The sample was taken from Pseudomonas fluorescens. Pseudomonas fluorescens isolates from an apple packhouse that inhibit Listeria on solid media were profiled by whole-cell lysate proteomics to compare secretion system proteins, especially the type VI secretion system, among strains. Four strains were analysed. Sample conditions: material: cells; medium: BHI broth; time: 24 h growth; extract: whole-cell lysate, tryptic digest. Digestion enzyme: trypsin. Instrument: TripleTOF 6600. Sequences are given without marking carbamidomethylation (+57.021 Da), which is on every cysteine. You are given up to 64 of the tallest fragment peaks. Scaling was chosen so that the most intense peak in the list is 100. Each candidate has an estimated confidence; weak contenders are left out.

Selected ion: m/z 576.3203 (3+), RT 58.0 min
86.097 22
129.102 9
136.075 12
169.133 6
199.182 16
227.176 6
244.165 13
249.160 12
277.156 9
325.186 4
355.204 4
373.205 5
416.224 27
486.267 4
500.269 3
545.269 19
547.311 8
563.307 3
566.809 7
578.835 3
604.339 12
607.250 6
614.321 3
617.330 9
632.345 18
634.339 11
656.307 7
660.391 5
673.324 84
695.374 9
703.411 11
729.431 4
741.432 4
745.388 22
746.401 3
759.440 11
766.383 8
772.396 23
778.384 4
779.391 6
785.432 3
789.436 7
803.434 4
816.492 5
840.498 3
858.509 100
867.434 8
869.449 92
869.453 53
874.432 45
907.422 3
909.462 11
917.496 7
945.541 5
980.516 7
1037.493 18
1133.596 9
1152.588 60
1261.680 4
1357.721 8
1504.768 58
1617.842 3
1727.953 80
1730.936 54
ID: LLKYGPSVPVQEPSGR
P(correct): 99%
Modified residues: none
Molecular formula: C78H127N21O23
Intensity explained: 39%
Cleavages seen: 7 of 15
Neutral mass: 1725.939 Da
Peak identities:
86.097 22 imm(L/I)
129.102 9 n/a
136.075 12 imm(Y)
169.133 6 b3-H2O^2
199.182 16 a2
227.176 6 b2
244.165 13 n/a
249.160 12 n/a
277.156 9 n/a
325.186 4 int(PVQ)
355.204 4 n/a
373.205 5 n/a
416.224 27 y4
486.267 4 n/a
500.269 3 n/a
545.269 19 y5
547.311 8 n/a
563.307 3 n/a
566.809 7 n/a
578.835 3 n/a
604.339 12 n/a
607.250 6 n/a
614.321 3 n/a
617.330 9 n/a
632.345 18 n/a
634.339 11 n/a
656.307 7 y6-NH3
660.391 5 n/a
673.324 84 y6
695.374 9 n/a
703.411 11 n/a
729.431 4 n/a
741.432 4 b7-H2O
745.388 22 n/a
746.401 3 n/a
759.440 11 b7
766.383 8 n/a
772.396 23 y7
778.384 4 n/a
779.391 6 n/a
785.432 3 n/a
789.436 7 n/a
803.434 4 n/a
816.492 5 n/a
840.498 3 b8-H2O
858.509 100 b8
867.434 8 n/a
869.449 92 y8
869.453 53 n/a
874.432 45 n/a
907.422 3 n/a
909.462 11 n/a
917.496 7 n/a
945.541 5 n/a
980.516 7 n/a
1037.493 18 n/a
1133.596 9 n/a
1152.588 60 n/a
1261.680 4 n/a
1357.721 8 n/a
1504.768 58 n/a
1617.842 3 n/a
1727.953 80 n/a
1730.936 54 n/a
Likely interfering peptide: LYEQMLEPK/2 at m/z 575.80, with y2 at 244.165, b2 at 277.156, y3 at 373.205, y5 at 617.330, y6 at 745.388, b6 at 778.384, y7 at 874.432, b7 at 907.422, y8 at 1037.493